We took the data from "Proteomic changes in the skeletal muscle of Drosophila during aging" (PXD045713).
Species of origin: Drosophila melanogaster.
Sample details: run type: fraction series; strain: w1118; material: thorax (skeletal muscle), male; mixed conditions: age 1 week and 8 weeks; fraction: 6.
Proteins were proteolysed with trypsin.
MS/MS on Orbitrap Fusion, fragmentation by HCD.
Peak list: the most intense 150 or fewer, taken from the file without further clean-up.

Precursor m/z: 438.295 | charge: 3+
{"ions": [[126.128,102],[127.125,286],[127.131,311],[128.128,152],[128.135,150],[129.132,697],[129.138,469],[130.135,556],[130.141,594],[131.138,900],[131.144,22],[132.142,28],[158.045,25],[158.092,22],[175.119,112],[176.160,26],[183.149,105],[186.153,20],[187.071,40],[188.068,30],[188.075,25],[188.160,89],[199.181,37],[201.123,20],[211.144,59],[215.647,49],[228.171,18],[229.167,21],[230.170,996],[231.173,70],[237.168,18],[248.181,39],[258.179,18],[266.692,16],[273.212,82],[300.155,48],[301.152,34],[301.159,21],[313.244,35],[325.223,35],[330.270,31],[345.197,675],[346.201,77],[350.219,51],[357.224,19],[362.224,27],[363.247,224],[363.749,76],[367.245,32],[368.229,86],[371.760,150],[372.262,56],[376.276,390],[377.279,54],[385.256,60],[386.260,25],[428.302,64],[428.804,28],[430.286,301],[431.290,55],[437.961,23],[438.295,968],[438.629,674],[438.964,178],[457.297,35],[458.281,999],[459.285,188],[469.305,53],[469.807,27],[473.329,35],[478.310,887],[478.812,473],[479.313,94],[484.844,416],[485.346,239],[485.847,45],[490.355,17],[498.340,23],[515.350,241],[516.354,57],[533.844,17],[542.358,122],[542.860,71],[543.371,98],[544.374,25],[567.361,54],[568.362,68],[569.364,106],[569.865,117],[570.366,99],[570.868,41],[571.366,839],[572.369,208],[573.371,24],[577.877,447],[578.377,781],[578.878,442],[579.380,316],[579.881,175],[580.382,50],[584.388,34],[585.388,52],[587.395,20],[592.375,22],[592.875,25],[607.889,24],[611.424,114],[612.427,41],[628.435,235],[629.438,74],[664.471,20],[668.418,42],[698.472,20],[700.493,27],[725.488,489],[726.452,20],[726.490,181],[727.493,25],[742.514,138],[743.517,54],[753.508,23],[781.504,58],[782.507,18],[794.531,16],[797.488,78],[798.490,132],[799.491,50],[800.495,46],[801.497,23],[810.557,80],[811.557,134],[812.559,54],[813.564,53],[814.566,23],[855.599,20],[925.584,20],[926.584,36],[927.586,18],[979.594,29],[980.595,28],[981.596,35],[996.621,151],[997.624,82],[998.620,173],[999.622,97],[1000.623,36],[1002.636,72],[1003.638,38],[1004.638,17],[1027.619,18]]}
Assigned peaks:
* 458.281 = b2
* 230.170 = tag ion
* 438.295 = parent(3+)
* 131.138 = tag reporter
* 571.366 = b3
* 129.132 = tag reporter
* 438.629 = parent(3+) isotope
* 130.141 = tag reporter
* 130.135 = tag reporter
* 725.488 = y4-17
* 129.138 = tag reporter
* 376.276 = y1
* 127.131 = tag reporter
* 430.286 = a2
* 127.125 = tag reporter
* 515.350 = y2-17
* 628.435 = y3-17
* 363.247 = y4-17(2+)
* 572.369 = b3 isotope
* 459.285 = b2 isotope
* 726.490 = y4-17 isotope
* 438.964 = parent(3+) 2nd isotope
* 128.128 = tag reporter
* 128.135 = tag reporter
* 371.760 = y4(2+)
* 742.514 = y4
* 126.128 = tag reporter
* 543.371 = a3
* 363.749 = y4-17(2+) isotope
* 629.438 = y3-17 isotope
* 231.173 = tag ion isotope
* 428.302 = y5(2+)
* 781.504 = b5
* 516.354 = y2-17 isotope
* 372.262 = y4(2+) isotope
* 431.290 = a2 isotope
* 743.517 = y4 isotope
* 377.279 = y1 isotope
* 469.305 = b6(2+)
* 668.418 = b4
* 367.245 = internal-PIR
* 428.804 = y5(2+) isotope
* 132.142 = tag reporter isotope
* 469.807 = b6(2+) isotope
* 544.374 = a3 isotope
* 727.493 = y4-17 2nd isotope
* 573.371 = b3 2nd isotope
* 753.508 = a5
* 131.144 = tag reporter
* 855.599 = y5
* 258.179 = y2-17(2+)
* 782.507 = b5 isotope
* 266.692 = y2(2+)
ID: (tmt)-LDLPIRK(tmt) - 70%
Measured neutral mass: 1311.863 Da